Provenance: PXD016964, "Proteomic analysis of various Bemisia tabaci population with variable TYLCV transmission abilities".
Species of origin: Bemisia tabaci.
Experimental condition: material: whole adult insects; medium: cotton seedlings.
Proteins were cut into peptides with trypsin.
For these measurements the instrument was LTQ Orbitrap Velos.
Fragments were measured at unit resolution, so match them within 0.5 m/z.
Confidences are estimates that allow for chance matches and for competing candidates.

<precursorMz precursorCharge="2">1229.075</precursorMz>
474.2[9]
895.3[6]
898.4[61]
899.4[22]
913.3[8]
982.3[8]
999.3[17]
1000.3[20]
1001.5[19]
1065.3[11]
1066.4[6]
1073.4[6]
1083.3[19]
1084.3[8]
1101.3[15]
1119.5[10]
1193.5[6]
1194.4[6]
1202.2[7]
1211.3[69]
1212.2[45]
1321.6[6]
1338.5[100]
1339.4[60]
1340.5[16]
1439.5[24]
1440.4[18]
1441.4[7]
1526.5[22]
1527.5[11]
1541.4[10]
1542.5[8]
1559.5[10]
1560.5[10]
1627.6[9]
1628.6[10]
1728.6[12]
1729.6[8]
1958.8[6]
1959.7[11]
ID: AGPSSVTETTSTPNQTPSAENQPR (90%)
Modified residues: none | Formula: C99H161N31O42 | Matched intensity: 64% | Bonds covered: 10 of 23 | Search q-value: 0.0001 | Source protein: Sequestosome-1 (BEMITA_LOCUS11582, A0A9P0CFX4) | Species: Bemisia tabaci | Order taken from the database: G2-S4, S5-V6, T7-E8, P13-Q15, P17-R24
Interpreted peaks: y12+ 1338.5, y8+ 898.4, y12+ isotope 1339.4, y13+ 1439.5, y8+ isotope 899.4, y14+ 1526.5, b11-H2O+ 1000.3, y9+ 999.3, b12-H2O+ 1101.3, y16+ 1728.6, y14+ isotope 1527.5, b16-H2O+ 1541.4, b12+ 1119.5, b16+ 1559.5, b16+ isotope 1560.5, y15+ isotope 1628.6, y15+ 1627.6, y9-NH3+ 982.3, y16+ isotope 1729.6, b10-H2O+ 913.3, y23++ 1193.5, y12-NH3+ 1321.6, y20++ 1073.4, y18+ 1958.8